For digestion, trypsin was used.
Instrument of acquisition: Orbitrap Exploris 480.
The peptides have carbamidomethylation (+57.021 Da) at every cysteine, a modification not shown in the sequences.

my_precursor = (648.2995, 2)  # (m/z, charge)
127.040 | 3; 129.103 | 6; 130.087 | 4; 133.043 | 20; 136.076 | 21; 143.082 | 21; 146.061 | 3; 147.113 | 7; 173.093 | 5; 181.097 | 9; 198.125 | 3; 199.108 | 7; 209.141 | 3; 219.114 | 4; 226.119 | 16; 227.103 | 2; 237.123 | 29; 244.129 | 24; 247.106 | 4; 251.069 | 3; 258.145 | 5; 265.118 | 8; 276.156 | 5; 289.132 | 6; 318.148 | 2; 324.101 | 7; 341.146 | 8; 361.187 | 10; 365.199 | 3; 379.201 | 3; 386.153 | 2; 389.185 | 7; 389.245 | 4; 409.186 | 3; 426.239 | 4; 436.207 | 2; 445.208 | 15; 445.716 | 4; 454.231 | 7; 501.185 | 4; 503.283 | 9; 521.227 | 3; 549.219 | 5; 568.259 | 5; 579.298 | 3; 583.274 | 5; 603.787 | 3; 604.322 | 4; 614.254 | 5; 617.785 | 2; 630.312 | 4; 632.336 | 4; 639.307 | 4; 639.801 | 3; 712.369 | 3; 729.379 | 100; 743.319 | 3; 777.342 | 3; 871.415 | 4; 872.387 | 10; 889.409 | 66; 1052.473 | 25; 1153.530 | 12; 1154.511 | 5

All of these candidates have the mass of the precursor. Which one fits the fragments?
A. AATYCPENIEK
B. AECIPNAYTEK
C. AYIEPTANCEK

AATYCPENIEK (A). Ion matches (b and y): 11 for A, 2 for B and 2 for C.

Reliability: 0.99
Peak labels: 147.113 [y1], 276.156 [y2], 389.245 [y3], 503.283 [y4], 729.379 [y6], 889.409 [y7], 445.208 [y7++], 1052.473 [y8], 1153.530 [y9], 143.082 [b2], 244.129 [b3], 129.103 [y1-H2O], 130.087 [y1-NH3], 258.145 [y2-H2O], 872.387 [y7-NH3], 436.207 [y7-H2O++], 568.259 [y9-H2O++], 226.119 [b3-H2O], 389.185 [b4-H2O], 549.219 [b5-H2O], 173.093 [AT internal], 199.108 [PE-CO internal], 227.103 [PE internal], 237.123 [TY-CO internal], 247.106 [TY-H2O internal], 265.118 [TY internal], 324.101 [YC internal], 341.146 [PEN internal], 454.231 [PENI internal], 583.274 [PENIE internal], 133.043 [immonium C(cam)], 136.076 [immonium Y]